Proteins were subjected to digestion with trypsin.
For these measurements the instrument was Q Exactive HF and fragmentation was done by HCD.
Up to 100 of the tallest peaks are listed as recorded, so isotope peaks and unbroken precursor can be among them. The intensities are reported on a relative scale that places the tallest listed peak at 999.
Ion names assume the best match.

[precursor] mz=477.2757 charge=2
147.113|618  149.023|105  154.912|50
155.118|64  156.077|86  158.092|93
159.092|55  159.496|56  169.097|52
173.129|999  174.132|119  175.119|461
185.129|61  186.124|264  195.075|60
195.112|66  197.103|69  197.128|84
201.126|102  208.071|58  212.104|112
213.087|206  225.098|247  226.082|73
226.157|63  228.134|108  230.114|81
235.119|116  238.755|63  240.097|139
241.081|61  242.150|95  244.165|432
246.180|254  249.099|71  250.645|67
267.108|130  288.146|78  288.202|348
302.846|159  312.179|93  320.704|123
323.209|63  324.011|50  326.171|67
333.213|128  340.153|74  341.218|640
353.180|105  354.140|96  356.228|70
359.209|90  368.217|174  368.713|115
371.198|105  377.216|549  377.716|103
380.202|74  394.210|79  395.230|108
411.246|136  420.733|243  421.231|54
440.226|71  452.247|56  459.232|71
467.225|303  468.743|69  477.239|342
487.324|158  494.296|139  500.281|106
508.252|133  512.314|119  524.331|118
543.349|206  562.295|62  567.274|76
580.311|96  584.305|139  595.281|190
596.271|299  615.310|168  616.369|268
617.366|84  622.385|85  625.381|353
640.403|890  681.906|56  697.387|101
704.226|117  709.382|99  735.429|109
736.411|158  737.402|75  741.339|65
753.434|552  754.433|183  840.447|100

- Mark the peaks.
  147.113	y1
246.180	y2
487.324	y4
244.165	y4++
616.369	y5
753.434	y6
377.216	y6++
840.447	y7
420.733	y7++
201.126	b2
467.225	b4
580.311	b5
356.228	y3-H2O
736.411	y6-NH3
368.217	y6-H2O++
562.295	b5-H2O
173.129	a2
341.218	int. LQV
354.140	int. SHE
508.252	int. HELQ
174.132	a2 isotope
377.716	y6++ isotope
421.231	y7++ isotope
754.433	y6 isotope

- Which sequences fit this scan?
  ISHELQVK [firm, 99%]

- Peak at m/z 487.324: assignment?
  The peak at m/z 487.324 is assigned to y4, which represents the last 4 residues (LQVK), charge 1+.

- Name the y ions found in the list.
  y1, y2, y4, y5, y6 and y7.

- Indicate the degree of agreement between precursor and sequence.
  Against the calculated m/z of 477.2744, the error is +2.8 ppm.